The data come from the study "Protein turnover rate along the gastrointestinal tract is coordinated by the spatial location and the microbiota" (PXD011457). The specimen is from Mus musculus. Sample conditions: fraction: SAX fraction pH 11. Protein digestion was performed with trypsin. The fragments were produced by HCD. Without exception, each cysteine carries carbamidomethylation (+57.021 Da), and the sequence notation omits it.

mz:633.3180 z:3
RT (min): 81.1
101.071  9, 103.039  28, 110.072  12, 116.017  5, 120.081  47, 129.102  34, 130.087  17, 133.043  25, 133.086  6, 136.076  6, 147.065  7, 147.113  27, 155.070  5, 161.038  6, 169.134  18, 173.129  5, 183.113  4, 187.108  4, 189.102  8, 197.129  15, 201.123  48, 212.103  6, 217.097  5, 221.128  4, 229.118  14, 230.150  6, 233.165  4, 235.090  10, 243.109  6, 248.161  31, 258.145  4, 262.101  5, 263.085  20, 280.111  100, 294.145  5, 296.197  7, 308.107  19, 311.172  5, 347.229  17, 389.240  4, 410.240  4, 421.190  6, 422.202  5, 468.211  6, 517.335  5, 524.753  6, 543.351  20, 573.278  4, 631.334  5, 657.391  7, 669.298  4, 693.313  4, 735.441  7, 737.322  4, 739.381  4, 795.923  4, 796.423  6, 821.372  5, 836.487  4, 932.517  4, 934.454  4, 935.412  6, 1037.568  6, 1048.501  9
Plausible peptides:
1. CFICRQTFQNPVVTK	very strong
PTMs: only the fixed ones | Chemical formula: C83H132N24O23S2 | Error: -0.9 ppm | Share of listed intensity explained: 68% | Stretches of unproven order: C1-F2, C4-R5, Q6-T7, F8-Q9, P11-V12
Explained peaks:
280.11  a2
201.12  internal VT
120.08  immonium F
129.10  y1-H2O
248.16  y2
147.11  y1
133.04  a1
543.35  y5
308.11  b2
169.13  internal PV-CO
347.23  y3
130.09  y1-NH3
197.13  internal PV
101.07  immonium Q
296.20  internal PVV
657.39  y6
243.11  internal QN
796.42  y13++ iso1
212.10  internal NP
230.15  y2-H2O
421.19  b3
311.17  internal NPV
173.13  internal VT-CO
795.92  y13++
410.24  internal NPVV
739.38  y12++
737.32  b5
932.52  y8
183.11  internal VT-H2O
669.30  b10-H2O++